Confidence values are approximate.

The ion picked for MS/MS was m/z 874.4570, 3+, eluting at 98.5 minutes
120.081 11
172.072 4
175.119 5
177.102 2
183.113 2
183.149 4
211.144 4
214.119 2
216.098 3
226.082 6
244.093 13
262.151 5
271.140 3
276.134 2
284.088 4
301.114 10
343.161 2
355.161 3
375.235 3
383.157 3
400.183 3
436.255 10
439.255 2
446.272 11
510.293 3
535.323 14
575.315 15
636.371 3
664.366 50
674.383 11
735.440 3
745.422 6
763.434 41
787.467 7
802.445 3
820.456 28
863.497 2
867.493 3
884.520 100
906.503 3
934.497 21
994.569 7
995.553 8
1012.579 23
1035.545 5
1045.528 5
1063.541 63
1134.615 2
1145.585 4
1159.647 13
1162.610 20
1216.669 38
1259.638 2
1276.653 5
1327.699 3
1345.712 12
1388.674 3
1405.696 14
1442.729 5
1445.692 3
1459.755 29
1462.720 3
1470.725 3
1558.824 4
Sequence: (tmtpro)-MVEVGNEVNEGFQPLVEALSR
Confidence: secure
Other possibilities: nothing close
Formula: C108[13C]7H186N28[15N]2O37S
Error: +0.0 ppm
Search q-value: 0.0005
Observed mass: 2620.349 Da
Order taken from the database: none
Annotated peaks: {"120.081": "immonium F", "172.072": "int GN", "175.119": "y1", "183.149": "int PL-CO", "211.144": "int PL", "214.119": "int VN", "216.098": "int NE-CO", "226.082": "int NE-H2O", "244.093": "int NE", "262.151": "y2", "271.140": "int VGN", "276.134": "int FQ", "301.114": "int GNE", "343.161": "int NEV", "375.235": "y3", "400.183": "int EVGN", "436.255": "b1", "439.255": "int PLVE", "446.272": "y4", "510.293": "int PLVEA", "535.323": "b2", "575.315": "y5", "636.371": "a3", "664.366": "b3", "674.383": "y6", "735.440": "a4", "745.422": "b4-H2O", "763.434": "b4", "787.467": "y7", "802.445": "b5-H2O", "820.456": "b5", "867.493": "y8-NH3", "884.520": "y8", "906.503": "a6", "934.497": "b6", "994.569": "y9-H2O", "995.553": "y9-NH3", "1012.579": "y9", "1035.545": "a7", "1045.528": "b7-H2O", "1063.541": "b7", "1134.615": "a8", "1145.585": "b8-NH3", "1159.647": "y10", "1162.610": "b8", "1216.669": "y11", "1276.653": "b9", "1327.699": "y12-H2O", "1345.712": "y12", "1388.674": "b10-NH3", "1405.696": "b10", "1442.729": "y13-NH3", "1445.692": "b11-NH3", "1459.755": "y13", "1462.720": "b11", "1558.824": "y14"}

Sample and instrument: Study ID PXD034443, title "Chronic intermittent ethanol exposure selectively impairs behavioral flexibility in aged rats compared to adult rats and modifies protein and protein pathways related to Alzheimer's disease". Organism of origin: Rattus norvegicus. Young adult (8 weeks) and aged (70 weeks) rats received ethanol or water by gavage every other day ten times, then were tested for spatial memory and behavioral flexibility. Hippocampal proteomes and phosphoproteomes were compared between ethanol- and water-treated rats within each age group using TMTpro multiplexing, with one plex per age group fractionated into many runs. Sample details: material: hippocampus; time: aged (70 weeks old at start); tmt mix: ethanol gavage and water gavage rats; fraction: 1. The sample was digested using trypsin. Measured on Q Exactive HF.